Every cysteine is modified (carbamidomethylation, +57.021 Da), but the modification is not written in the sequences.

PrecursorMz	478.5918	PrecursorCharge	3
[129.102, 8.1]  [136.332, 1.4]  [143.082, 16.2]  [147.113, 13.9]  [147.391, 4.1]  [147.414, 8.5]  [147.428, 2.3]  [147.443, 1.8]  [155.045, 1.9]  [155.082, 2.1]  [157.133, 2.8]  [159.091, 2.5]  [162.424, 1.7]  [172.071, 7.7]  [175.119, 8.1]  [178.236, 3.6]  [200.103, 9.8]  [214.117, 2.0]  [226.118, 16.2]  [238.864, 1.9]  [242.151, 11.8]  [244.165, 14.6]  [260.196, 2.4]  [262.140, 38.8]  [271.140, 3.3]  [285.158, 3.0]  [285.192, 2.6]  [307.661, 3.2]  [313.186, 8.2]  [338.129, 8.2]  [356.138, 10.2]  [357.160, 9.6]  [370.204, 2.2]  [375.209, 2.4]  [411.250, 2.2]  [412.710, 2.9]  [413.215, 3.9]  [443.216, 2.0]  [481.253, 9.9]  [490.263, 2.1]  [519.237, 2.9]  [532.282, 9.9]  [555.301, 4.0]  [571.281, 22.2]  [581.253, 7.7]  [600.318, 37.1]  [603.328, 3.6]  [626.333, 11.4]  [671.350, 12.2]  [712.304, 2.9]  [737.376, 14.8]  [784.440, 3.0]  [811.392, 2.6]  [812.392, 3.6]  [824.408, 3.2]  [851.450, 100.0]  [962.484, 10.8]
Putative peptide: AAAGALQPQAAAHTR
Conf.: 99%
PTMs: none
Elemental formula: C60H100N22O19
Precursor mass error: +0.0 ppm
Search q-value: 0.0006
Organism: Trichoplusia ni
Neutral mass: 1432.754 Da
Order not fixed by the main ion series: A5-L6, P8-Q9, A11-T14
Assigned peaks: b2+ (143.082) | y1+ (175.119) | int. AAG (200.103) | b3+ (214.117) | int. GAL (242.151) | b4+ (271.140) | int. ALQ (313.186) | y9-H2O++ (481.253) | y9++ (490.263) | y5+ (555.301) | y6+ (626.333) | y7-NH3+ (737.376) | y8+ (851.450) | y9-NH3+ (962.484)

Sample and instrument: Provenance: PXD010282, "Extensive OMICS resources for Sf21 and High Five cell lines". The study's record names Spodoptera frugiperda and Trichoplusia ni. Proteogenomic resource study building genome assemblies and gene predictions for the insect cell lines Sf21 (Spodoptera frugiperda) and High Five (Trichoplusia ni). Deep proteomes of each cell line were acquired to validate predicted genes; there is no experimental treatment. Experimental condition: strain: High Five; material: cells; extract: tryptic peptides, high pH reversed-phase prefractionated; method: MaxQuant Andromeda peak list, HCD FTMS. The protein sample was treated with trypsin for digestion. These are deconvoluted peaks, so an ion of higher charge, the precursor included, can appear at its 1+ m/z.